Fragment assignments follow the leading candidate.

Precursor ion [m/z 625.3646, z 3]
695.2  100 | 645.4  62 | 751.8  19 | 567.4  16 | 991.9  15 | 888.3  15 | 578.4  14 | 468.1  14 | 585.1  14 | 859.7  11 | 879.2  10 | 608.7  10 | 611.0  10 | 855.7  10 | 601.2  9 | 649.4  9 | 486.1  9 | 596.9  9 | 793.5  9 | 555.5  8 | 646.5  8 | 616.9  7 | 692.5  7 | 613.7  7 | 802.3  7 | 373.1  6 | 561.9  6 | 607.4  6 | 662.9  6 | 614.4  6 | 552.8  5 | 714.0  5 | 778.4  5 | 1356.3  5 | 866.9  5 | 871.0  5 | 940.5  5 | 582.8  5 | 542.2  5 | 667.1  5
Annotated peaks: {"555.5": "y5", "692.5": "y6 +H", "552.8": "y10 2+", "616.9": "y11 2+ +Q", "645.4": "y12 2+ +G", "695.2": "y13 2+ +V", "751.8": "y14 2+ +L", "802.3": "y15 2+ +T", "859.7": "y16 2+ +D", "888.3": "y17 2+ +G", "373.1": "b4", "486.1": "b5 +L", "585.1": "b6 +V", "940.5": "b10", "879.2": "y17-H2O 2+", "567.4": "b6-H2O", "582.8": "b12-H2O 2+", "855.7": "b17-H2O 2+", "614.4": "a7", "468.1": "y8 2+ or b5-H2O", "793.5": "y15-NH3 2+ or y15-H2O 2+"}
Proposed peptide: VGDTLVGQIGEIHPLVVK (prob. 99%)
PTMs: none | Theoretical neutral mass: 1873.0673 Da | Precursor mass error: +2.5 ppm | Cleavages seen: 11 of 17 | Protein match: Phenylalanine--tRNA ligase beta subunit (pheT, A0A4P9C4R1) | Position in protein: 651-668 | Species: Eubacterium maltosivorans | Neutral mass: 1873.072 Da

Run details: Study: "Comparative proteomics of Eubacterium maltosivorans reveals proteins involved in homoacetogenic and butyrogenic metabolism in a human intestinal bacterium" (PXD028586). The specimen is from Eubacterium maltosivorans. Cells harvested at late exponential phase; in-stage-tip preparation with DTT reduction, acrylamide alkylation, on-tip trypsin digestion on C18 membranes; nanoLC-MS/MS on an LTQ-Orbitrap XL. Protease for the digest: trypsin. Fragmentation technique: CID. MS2 resolution: low (0.5 m/z tolerance).